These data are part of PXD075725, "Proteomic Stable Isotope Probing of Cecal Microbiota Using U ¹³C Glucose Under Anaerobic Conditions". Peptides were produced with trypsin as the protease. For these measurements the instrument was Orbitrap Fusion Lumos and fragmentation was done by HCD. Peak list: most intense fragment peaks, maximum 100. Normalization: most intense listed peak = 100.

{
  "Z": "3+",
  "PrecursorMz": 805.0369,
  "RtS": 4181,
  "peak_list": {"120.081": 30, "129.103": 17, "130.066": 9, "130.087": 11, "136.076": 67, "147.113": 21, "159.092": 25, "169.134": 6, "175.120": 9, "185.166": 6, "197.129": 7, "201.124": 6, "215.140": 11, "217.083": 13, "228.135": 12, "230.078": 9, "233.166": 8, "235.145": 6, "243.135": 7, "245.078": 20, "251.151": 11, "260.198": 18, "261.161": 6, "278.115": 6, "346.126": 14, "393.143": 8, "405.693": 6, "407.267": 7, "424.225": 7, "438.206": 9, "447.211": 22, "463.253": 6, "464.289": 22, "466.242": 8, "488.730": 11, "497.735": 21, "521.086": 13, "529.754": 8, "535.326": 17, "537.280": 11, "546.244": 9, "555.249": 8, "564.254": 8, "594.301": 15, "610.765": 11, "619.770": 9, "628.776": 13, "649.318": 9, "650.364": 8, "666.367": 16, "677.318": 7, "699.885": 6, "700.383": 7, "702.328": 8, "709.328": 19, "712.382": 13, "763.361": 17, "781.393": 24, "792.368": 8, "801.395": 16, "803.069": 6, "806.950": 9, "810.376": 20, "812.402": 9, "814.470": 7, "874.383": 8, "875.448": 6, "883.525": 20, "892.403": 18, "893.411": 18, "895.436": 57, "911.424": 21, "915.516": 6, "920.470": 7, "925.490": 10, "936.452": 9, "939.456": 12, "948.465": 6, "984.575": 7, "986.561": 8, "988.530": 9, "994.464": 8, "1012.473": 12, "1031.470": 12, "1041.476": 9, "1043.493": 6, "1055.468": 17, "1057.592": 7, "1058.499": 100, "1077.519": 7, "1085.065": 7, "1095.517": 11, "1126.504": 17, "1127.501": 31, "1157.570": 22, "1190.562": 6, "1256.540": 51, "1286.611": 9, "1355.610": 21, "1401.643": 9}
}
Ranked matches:
1) HLSQQDTTTDEVYNDMAGFLK [near certain]
PTMs: none | Elemental formula: C103H157N27O38S | Monoisotopic mass: 2412.0904 Da | Explained intensity: 64% | Bonds covered: 18 of 20
Peaks accounted for:
147.113  y1
260.198  y2
407.267  y3
464.289  y4
535.326  y5
666.367  y6
781.393  y7
895.436  y8
1058.499  y9
529.754  y9++
1157.570  y10
1286.611  y11
1401.643  y12
251.151  b2
466.242  b4
594.301  b5
709.328  b6
810.376  b7
405.693  b7++
911.424  b8
1012.473  b9
1127.501  b10
564.254  b10++
1256.540  b11
628.776  b11++
1355.610  b12
874.383  b15++
129.103  y1-H2O
130.087  y1-NH3
1041.476  y9-NH3
792.368  b7-H2O
893.411  b8-H2O
447.211  b8-H2O++
994.464  b9-H2O
497.735  b9-H2O++
555.249  b10-H2O++
619.770  b11-H2O++
201.124  int LS
217.083  int DT
230.078  int ND
233.166  int FL-CO
245.078  int DE
261.161  int FL
278.115  int YN
346.126  int TDE
393.143  int YND
120.081  imm. F
136.076  imm. Y
Looks chimeric with: VQSPIEDFDWAAYENGETAGSK (3+, m/z 805.36): b2 228.135, y5 463.253, y7 649.318, y8 763.361, y9 892.403, b9 1031.470, y10 1055.468, y11 1126.504